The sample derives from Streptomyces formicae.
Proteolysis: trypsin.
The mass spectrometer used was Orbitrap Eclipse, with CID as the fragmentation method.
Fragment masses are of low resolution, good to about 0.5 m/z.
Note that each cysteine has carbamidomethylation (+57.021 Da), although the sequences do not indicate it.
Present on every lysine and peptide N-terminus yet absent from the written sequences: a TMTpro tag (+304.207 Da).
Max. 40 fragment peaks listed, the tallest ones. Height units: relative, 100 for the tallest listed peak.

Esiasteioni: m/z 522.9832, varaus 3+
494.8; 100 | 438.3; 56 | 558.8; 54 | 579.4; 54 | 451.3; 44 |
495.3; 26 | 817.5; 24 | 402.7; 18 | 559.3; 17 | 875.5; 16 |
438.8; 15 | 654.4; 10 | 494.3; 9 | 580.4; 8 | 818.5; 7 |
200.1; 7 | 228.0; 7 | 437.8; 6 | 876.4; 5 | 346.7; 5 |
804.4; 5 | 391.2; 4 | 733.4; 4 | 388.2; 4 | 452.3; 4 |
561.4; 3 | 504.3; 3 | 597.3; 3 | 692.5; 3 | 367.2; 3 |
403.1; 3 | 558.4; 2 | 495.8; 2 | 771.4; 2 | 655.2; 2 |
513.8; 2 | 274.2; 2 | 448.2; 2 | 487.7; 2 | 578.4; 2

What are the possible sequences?
DDVVAAIGAK
ID confidence: very strong

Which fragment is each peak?
494.8 b7++ | 438.3 b6++ | 558.8 b9++ | 579.4 y3+ | 451.3 y1+ | 817.5 y6-NH3+ | 402.7 b5++ | 875.5 b6+ | 580.4 y3+ isotope | 818.5 y6-NH3+ isotope | 876.4 b6+ isotope | 804.4 b5+ | 733.4 b4+ | 452.3 y1+ isotope | 561.4 y3-H2O+ | 504.3 y2-H2O+ | 692.5 y4+